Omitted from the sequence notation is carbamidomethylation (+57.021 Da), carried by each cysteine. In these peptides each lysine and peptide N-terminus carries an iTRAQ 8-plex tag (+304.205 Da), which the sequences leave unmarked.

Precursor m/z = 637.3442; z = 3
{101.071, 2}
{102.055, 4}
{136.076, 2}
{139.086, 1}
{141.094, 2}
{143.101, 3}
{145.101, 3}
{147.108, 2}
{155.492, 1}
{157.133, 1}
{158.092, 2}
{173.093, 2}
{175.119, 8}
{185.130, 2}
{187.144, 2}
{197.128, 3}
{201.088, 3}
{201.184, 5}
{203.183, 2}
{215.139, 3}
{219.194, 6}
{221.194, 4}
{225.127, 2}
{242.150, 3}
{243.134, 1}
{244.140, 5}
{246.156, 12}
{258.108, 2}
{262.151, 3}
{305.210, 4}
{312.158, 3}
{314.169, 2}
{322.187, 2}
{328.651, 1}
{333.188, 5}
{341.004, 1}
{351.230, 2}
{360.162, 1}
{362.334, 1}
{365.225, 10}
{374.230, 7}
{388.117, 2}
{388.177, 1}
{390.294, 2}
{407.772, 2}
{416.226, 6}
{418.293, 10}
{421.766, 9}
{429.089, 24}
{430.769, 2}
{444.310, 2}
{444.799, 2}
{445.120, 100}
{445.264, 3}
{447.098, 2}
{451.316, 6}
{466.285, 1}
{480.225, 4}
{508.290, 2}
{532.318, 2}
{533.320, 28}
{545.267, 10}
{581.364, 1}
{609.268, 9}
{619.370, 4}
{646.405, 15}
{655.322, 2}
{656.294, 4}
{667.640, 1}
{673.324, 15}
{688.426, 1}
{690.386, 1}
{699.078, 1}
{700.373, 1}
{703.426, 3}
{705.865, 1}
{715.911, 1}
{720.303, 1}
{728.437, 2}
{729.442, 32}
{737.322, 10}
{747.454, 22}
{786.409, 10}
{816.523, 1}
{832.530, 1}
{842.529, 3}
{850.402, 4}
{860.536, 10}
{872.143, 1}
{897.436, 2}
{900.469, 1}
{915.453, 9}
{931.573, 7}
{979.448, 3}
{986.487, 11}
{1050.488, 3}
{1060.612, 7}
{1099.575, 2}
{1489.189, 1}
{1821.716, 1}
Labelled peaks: 175.119 = y1 +R, 262.151 = y2 +S, 333.188 = y3 +A, 480.225 = y4 +M[Oxidation], 609.268 = y5 +E, 737.322 = y6 +Q, 850.402 = y7 +L, 979.448 = y8 +E, 1050.488 = y9 +A, 418.293 = b1 +L, 533.320 = b2 +D, 646.405 = b3 +L, 747.454 = b4 +T, 860.536 = b5 +L, 931.573 = b6 +A, 1060.612 = b7 +E, 158.092 = y1-NH3, 244.140 = y2-H2O, 416.226 = y4-CH4SO, 545.267 = y5-CH4SO, 673.324 = y6-CH4SO, 720.303 = y6-NH3, 360.162 = y6-H2O 2+, 786.409 = y7-CH4SO, 915.453 = y8-CH4SO, 986.487 = y9-CH4SO, 1099.575 = y10-CH4SO, 729.442 = b4-H2O, 842.529 = b5-H2O, 390.294 = a1, 832.530 = a5, 314.169 = int LAE, 101.071 = immonium Q, 102.055 = immonium E, 305.210 = tag ion
Best hit: LDLTLAELQEM[Oxidation]ASR
Match confidence: very high, 99%
Other possibilities: none
PTMs: oxidation on M11
Chemical formula: C74[13C]7H140N21[15N]O28S
Monoisotopic mass: 1909.0133 Da
Precursor mass error: -1.3 ppm
Share of listed intensity explained: 49%
Backbone bonds with an ion: 13 of 13
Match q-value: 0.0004
Observed mass: 1909.011 Da
Order not shown by the fragments: none

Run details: This one is from Rattus rattus. The sample was digested using trypsin. MS/MS on LTQ Orbitrap Velos, fragmentation by HCD.